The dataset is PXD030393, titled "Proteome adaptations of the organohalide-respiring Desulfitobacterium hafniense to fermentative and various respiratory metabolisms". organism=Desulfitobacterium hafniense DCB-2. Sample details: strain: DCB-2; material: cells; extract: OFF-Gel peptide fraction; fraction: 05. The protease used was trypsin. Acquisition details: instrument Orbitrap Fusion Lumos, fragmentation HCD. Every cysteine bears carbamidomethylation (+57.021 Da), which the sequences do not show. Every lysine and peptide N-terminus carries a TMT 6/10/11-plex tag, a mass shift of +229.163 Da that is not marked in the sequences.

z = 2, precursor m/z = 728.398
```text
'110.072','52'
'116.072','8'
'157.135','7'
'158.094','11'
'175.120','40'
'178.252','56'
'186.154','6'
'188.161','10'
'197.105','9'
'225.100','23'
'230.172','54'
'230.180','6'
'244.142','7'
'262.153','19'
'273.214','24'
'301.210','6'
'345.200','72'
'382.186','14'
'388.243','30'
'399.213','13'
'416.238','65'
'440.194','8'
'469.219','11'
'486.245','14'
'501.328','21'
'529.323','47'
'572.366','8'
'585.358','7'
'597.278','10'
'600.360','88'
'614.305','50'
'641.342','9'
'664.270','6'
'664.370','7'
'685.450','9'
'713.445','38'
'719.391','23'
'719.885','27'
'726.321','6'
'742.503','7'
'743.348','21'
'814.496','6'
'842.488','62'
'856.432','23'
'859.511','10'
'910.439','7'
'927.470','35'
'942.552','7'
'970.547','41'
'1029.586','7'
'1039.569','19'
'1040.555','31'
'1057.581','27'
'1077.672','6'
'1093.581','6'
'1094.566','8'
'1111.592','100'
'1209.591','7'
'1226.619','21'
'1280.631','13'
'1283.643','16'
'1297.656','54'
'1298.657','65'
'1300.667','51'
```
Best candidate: DALALEQSHSR (99%)
Modifications: only the fixed ones
Molecular formula: C58[13C]4H103N18[15N]O21
Share of listed intensity explained: 75%
Bonds covered: 10 of 10
Measured neutral mass: 1454.781 Da
Matched peaks: 110.07 = Imm-H; 158.09 = y1-NH3; 175.12 = y1; 197.11 = int. SH-CO; 225.10 = int. SH; 230.17 = whole tag; 244.14 = y2-H2O; 262.15 = y2; 345.20 = b1; 382.19 = y3-NH3; 388.24 = a2; 399.21 = y3; 416.24 = b2; 440.19 = int. QSHS; 469.22 = y4-NH3; 486.25 = y4; 501.33 = a3; 529.32 = b3; 572.37 = a4; 597.28 = y5-NH3; 600.36 = b4; 614.31 = y5; 641.34 = b10^2; 685.45 = a5; 713.45 = b5; 719.39 = precursor-H2O^2; 719.89 = precursor-NH3^2; 726.32 = y6-NH3; 743.35 = y6; 814.50 = a6; 842.49 = b6; 856.43 = y7; 910.44 = y8-NH3; 927.47 = y8; 942.55 = a7; 970.55 = b7; 1029.59 = a8; 1039.57 = b8-H2O; 1040.56 = y9; 1057.58 = b8; 1093.58 = y10-H2O; 1094.57 = y10-NH3; 1111.59 = y10